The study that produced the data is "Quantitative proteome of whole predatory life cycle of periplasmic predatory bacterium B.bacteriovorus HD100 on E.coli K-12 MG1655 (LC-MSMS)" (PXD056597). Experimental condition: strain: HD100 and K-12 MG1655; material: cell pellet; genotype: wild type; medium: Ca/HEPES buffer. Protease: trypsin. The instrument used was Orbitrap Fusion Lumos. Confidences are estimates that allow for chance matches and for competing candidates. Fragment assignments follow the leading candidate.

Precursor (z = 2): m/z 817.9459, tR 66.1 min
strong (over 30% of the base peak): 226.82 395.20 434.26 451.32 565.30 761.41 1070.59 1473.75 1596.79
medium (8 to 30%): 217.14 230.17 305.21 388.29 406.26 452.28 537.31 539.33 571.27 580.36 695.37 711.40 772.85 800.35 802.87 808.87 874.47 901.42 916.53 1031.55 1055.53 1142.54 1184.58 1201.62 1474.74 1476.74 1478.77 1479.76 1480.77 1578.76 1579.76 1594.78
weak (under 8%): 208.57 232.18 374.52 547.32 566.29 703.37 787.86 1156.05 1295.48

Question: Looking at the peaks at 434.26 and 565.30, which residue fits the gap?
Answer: Difference 131.04, in line with methionine (M) (residue mass 131.04).

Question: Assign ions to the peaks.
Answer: 305.21 [intact tag] | 406.26 [a(1)] | 434.26 [b(1)] | 451.32 [y(1)] | 537.31 [a(2)] | 565.30 [b(2)] | 580.36 [y(2)] | 711.40 [y(3)] | 761.41 [b(4)] | 874.47 [y(4)] | 1055.53 [b(6)] | 1070.59 [y(6)] | 1184.58 [b(7)] | 1201.62 [y(7)]

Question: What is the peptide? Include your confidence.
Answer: [TMTpro]-EMPVYMEK[TMTpro] 0.98

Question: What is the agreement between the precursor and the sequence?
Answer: Referenced to the computed m/z of 817.9425, the error is +4.1 ppm.

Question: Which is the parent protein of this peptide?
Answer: Cys-tRNA(Pro)/Cys-tRNA(Cys) deacylase (Bd2844, Q6MJD5), residues 115 to 122.

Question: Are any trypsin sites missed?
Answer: No site was missed.

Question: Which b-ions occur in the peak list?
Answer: b1, b2, b4, b6 and b7.